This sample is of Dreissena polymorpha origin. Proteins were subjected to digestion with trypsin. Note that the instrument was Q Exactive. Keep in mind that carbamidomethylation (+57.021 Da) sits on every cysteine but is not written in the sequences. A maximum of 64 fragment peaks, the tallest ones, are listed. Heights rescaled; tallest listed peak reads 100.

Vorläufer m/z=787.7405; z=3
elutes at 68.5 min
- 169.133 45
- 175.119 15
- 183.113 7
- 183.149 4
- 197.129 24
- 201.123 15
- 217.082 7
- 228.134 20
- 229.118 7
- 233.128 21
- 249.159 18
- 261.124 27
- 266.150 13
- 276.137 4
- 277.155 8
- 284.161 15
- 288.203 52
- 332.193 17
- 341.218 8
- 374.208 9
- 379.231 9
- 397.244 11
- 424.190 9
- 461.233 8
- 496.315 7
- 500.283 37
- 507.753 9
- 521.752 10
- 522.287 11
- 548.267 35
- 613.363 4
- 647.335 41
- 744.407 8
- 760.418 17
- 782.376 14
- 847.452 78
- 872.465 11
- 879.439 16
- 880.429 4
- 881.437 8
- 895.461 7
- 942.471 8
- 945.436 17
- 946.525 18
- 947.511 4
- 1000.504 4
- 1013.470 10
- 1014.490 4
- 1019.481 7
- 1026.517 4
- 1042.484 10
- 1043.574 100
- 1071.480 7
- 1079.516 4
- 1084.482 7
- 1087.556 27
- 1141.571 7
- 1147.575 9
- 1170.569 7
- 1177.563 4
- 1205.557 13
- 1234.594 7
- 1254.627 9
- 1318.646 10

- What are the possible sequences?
  1. YLM(ox)KTEYPYLPVSIVSEGQK, very strong, 99%

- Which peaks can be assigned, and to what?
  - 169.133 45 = PV-CO internal
- 175.119 15 = unknown
- 183.113 7 = SI-H2O internal
- 183.149 4 = unknown
- 197.129 24 = PV internal
- 201.123 15 = SI internal
- 217.082 7 = SE internal
- 228.134 20 = unknown
- 229.118 7 = unknown
- 233.128 21 = YP-CO internal
- 249.159 18 = a2
- 261.124 27 = YP internal
- 266.150 13 = PVS-H2O internal
- 276.137 4 = M(ox)K internal
- 277.155 8 = b2
- 284.161 15 = PVS internal
- 288.203 52 = unknown
- 332.193 17 = y3
- 341.218 8 = unknown
- 374.208 9 = PYL internal
- 379.231 9 = unknown
- 397.244 11 = LPVS internal
- 424.190 9 = b3
- 461.233 8 = y4
- 496.315 7 = PVSIV internal
- 500.283 37 = unknown
- 507.753 9 = unknown
- 521.752 10 = b8(2+)
- 522.287 11 = y10(2+)
- 548.267 35 = y5
- 613.363 4 = unknown
- 647.335 41 = y6
- 744.407 8 = unknown
- 760.418 17 = y7
- 782.376 14 = b6
- 847.452 78 = y8
- 872.465 11 = unknown
- 879.439 16 = unknown
- 880.429 4 = unknown
- 881.437 8 = b7-CH4SO
- 895.461 7 = unknown
- 942.471 8 = b16-NH3(2+)
- 945.436 17 = b7
- 946.525 18 = y9
- 947.511 4 = unknown
- 1000.504 4 = unknown
- 1013.470 10 = unknown
- 1014.490 4 = a8
- 1019.481 7 = unknown
- 1026.517 4 = unknown
- 1042.484 10 = b8
- 1043.574 100 = y10
- 1071.480 7 = unknown
- 1079.516 4 = unknown
- 1084.482 7 = unknown
- 1087.556 27 = unknown
- 1141.571 7 = unknown
- 1147.575 9 = unknown
- 1170.569 7 = unknown
- 1177.563 4 = a9
- 1205.557 13 = b9
- 1234.594 7 = unknown
- 1254.627 9 = unknown
- 1318.646 10 = b10

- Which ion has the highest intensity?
  m/z 1043.574 is due to y10, that is, the last 10 residues (PVSIVSEGQK), charge 1+.

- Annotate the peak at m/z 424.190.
  Peak at m/z 424.190, assigned b3: the first 3 residues (YLM), charge 1+.

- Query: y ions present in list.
  y3, y4, y5, y6, y7, y8, y9 and y10.